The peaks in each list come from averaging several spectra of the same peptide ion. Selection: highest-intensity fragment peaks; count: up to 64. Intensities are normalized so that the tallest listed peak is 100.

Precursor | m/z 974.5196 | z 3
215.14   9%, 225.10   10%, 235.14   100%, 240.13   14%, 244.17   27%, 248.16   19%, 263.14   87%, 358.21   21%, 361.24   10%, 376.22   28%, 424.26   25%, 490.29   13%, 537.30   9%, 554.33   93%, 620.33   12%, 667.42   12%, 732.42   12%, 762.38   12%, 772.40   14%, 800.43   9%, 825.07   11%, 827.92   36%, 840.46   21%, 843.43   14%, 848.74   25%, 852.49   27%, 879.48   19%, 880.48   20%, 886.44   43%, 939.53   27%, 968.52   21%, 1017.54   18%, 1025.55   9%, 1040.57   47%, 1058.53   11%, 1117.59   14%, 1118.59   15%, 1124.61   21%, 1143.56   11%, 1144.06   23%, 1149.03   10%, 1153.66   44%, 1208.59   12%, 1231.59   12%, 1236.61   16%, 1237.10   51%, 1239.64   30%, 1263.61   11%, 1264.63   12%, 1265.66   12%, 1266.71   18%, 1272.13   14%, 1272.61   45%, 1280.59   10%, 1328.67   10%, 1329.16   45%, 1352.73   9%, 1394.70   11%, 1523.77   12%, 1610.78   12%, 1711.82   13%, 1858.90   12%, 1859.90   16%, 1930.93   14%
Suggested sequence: APAAIGPYVQGVDLGN(deam)MIITSGQIPVNPK, probability 0.99
Modifications: deamidation on N16
Calculated mass: 2920.5368 Da
Explained intensity: 32%
Protein: 2-iminobutanoate/2-iminopropanoate deaminase (ridA, P0AF93)
Protein's organism: Escherichia coli
Residues the ladder does not order: A1-A3, A4-I5, G6-V9, G15-I18, G22-Q23, P25-V26, P28-K29
Fragment assignments:
- b3+, 240.13
- y2+, 244.17
- y3+, 358.21
- b5+, 424.26
- y5-NH3+, 537.30
- y5+, 554.33
- y6+, 667.42
- b9+, 840.46
- y8+, 852.49
- y9+, 939.53
- b10+, 968.52
- b11+, 1025.55
- y10+, 1040.57
- b12+, 1124.61
- y11+, 1153.66
- b13+, 1239.64
- b14+, 1352.73

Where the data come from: The sample was prepared from Escherichia coli. Fragmented by HCD.